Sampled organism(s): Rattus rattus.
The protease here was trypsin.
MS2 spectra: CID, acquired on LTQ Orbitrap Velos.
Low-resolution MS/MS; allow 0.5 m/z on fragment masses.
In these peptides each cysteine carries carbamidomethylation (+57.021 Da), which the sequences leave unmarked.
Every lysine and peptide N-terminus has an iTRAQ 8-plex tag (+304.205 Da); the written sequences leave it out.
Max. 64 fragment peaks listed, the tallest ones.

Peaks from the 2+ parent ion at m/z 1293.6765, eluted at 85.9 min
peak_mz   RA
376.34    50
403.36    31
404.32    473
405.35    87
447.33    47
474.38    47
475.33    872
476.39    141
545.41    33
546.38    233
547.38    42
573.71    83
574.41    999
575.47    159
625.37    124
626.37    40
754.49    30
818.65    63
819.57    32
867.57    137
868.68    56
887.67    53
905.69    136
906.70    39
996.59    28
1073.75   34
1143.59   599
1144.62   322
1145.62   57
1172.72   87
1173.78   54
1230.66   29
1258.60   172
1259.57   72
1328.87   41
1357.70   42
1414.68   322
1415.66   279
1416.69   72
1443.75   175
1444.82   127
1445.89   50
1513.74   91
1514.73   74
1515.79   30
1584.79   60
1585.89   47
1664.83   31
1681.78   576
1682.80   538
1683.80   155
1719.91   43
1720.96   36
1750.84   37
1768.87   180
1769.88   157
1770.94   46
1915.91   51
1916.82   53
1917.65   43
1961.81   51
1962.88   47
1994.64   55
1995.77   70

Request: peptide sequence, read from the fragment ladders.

A neutral mass of 2585.338 Da follows from the precursor at m/z 1293.6765 with charge 2+.

y ladder (C-terminus first), start = water + proton (19.018):
y? 625.37: +606.35 = a gap (residues unknown)
y? 754.49: +129.12 = E
y? 867.57: +113.08 = L/I
y? 996.59: +129.02 = E
y? 1143.59: +147.00 = F
y? 1258.60: +115.01 = D
y? 1357.70: +99.10 = V
y? 1414.68: +56.98 = G
y? 1513.74: +99.06 = V
y? 1584.79: +71.05 = A
y? 1681.78: +96.99 = P
y? 1768.87: +87.09 = S
y? 1915.91: +147.04 = F
Gap from the last y ion to MH+: 670.44 = a gap (residues unknown)

From a start of one proton (1.007), the b ions read from the N-terminal end:
b1 404.32: +403.31 = V with the terminal +304.21
b2 475.33: +71.01 = A
b3 574.41: +99.08 = V
b5 818.65: +244.24 = maybe D + E, or F + P, or L/I + M, or M(+15.99) + P; order not shown
b6 905.69: +87.04 = S
b8 1073.75: +168.06 = maybe A + P; order not shown
b9 1172.72: +98.97 = V
b? 1328.87: +156.15 = maybe R, or G + V; order not shown
b? 1443.75: +114.88 = D
b? 1719.91: +276.16 = maybe E + F, or E + M(+15.99), or L/I + Y; order not shown

b 574.41 plus y 1915.91 differs from the neutral mass plus two protons by 97.03 = P

Sequence with mass gaps: VAVPFSPAVGVDFELE[606.35]. L = Leu or Ile.

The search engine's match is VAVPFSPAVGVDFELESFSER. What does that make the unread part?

SFSER accounts for the 606.35 gap (calc. 606.276).
The peptide's calculated mass is 2585.332 Da.

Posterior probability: 0.99
Ion assignments: 376.34 [a1+] | 404.32 [b1+] | 405.35 [b1+ M+1] | 447.33 [a2+] | 475.33 [b2+] | 476.39 [b2+ M+1] | 546.38 [a3+] | 574.41 [b3+] | 575.47 [b3+ M+1] | 625.37 [y5+] | 626.37 [y5+ M+1] | 754.49 [y6+] | 818.65 [b5+] | 819.57 [b5+ M+1] | 867.57 [y7+] | 868.68 [y7+ M+1] | 887.67 [b6-H2O+] | 905.69 [b6+] | 906.70 [b6+ M+1] | 996.59 [y8+] | 1073.75 [b8+] | 1143.59 [y9+] | 1144.62 [y9+ M+1] | 1172.72 [b9+] | 1173.78 [b9+ M+1] | 1258.60 [y10+] | 1259.57 [y10+ M+1] | 1328.87 [b11+] | 1357.70 [y11+] | 1414.68 [y12+] | 1415.66 [y12+ M+1] | 1443.75 [b12+] | 1444.82 [b12+ M+1] | 1513.74 [y13+] | 1514.73 [y13+ M+1] | 1584.79 [y14+] | 1585.89 [y14+ M+1] | 1664.83 [y15-NH3+] | 1681.78 [y15+] | 1682.80 [y15+ M+1] | 1719.91 [b14+] | 1720.96 [b14+ M+1] | 1750.84 [y16-H2O+] | 1768.87 [y16+] | 1769.88 [y16+ M+1] | 1915.91 [y17+] | 1916.82 [y17+ M+1]